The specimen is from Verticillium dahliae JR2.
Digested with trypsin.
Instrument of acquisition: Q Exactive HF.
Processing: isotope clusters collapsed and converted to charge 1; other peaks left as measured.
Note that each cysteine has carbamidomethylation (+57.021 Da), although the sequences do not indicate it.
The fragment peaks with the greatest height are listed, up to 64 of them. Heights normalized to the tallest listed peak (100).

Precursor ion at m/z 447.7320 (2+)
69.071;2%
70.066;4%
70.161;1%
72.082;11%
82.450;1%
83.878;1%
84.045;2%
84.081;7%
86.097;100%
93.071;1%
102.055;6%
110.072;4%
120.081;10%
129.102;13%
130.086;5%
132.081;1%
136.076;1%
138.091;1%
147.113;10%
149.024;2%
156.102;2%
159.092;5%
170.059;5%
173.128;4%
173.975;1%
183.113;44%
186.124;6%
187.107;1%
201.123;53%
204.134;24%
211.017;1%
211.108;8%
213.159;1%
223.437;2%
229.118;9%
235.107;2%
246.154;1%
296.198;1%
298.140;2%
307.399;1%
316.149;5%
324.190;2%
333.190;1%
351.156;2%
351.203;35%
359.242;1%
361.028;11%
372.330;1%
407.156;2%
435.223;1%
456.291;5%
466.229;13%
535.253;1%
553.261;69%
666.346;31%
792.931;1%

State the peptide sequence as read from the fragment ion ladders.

For the precursor at m/z 447.7320 in charge state 2+, the neutral mass is 893.449 Da.

y ions, from the C-terminus, starting at water plus a proton (19.018):
y1 147.113: +128.095 = K
y2 204.134: +57.021 = G
y3 351.203: +147.069 = F
y4 466.229: +115.026 = D
y5 553.261: +87.032 = S
y6 666.346: +113.085 = L/I
Whole peptide (MH+) minus the last y ion: 228.11 = maybe D + L/I, or E + V, or M + P; order not shown

Reading, N- to C-terminus: [228.11]LSDFGK (unresolved stretches are given as masses). Leu and Ile weigh the same, so both are written L.

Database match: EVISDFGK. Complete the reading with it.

228.11 = EV (calculated 228.111)
Peptide mass: 893.449 Da (calculated).

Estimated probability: 0.99
Marked peaks: Imm-L/I (86.097) | y5 (553.261) | a2 (201.123) | y3 (351.203) | y6 (666.346) | y2 (204.134) | y1-H2O (129.102) | y4 (466.229) | Imm-V (72.082) | y1 (147.113) | Imm-F (120.081) | b2 (229.118) | b2-H2O (211.108) | Imm-K-NH3 (84.081) | y2-H2O (186.124) | a1 (102.055) | internal-ISD (316.149) | y1-NH3 (130.086) | Imm-E-H2O (84.045) | b3-H2O (324.190) | internal-SDFG (407.156) | internal-ISD-H2O (298.140) | y2-NH3 (187.107) | y5-H2O (535.253) | y3-H2O (333.190) | internal-VI (213.159)